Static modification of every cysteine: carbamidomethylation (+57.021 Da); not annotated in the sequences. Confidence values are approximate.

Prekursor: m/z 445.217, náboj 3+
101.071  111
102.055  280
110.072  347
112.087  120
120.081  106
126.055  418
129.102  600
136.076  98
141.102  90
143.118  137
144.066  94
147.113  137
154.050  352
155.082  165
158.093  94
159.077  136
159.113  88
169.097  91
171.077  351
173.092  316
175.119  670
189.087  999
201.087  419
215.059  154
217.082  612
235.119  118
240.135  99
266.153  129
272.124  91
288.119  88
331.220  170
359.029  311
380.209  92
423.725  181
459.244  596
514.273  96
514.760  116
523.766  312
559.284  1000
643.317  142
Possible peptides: {"SEAEASVEAERR": "very strong, 99%"}
Modifications: none; Molecular formula: C52H88N18O23; Monoisotopic mass: 1332.6270 Da; Explained intensity: 63%; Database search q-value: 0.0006; Residues whose order the peaks leave open: S1-E2, V7-E8, A9-E10
Matched peaks:
m/z 559.28: y(10)^2
m/z 189.09: a(2)
m/z 175.12: y(1)
m/z 217.08: b(2)
m/z 459.24: y(8)^2
m/z 201.09: EA internal
m/z 173.09: EA-CO internal
m/z 523.77: y(9)^2
m/z 102.06: Imm-E
m/z 423.73: y(7)^2
m/z 331.22: y(2)
m/z 643.32: y(5)-NH3
m/z 159.08: AS internal
m/z 266.15: y(4)^2
m/z 112.09: Imm-R-NH3
m/z 514.76: y(9)-H2O^2
m/z 514.27: y(4)-NH3
m/z 158.09: y(1)-NH3
m/z 380.21: y(6)^2
m/z 272.12: AEA internal
m/z 288.12: b(3)

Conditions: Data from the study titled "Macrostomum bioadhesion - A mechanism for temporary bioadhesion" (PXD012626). Source organism: Macrostomum lignano. Experimental condition: strain: DV1. Proteins were subjected to digestion with trypsin. Spectra were recorded on Q Exactive using HCD fragmentation.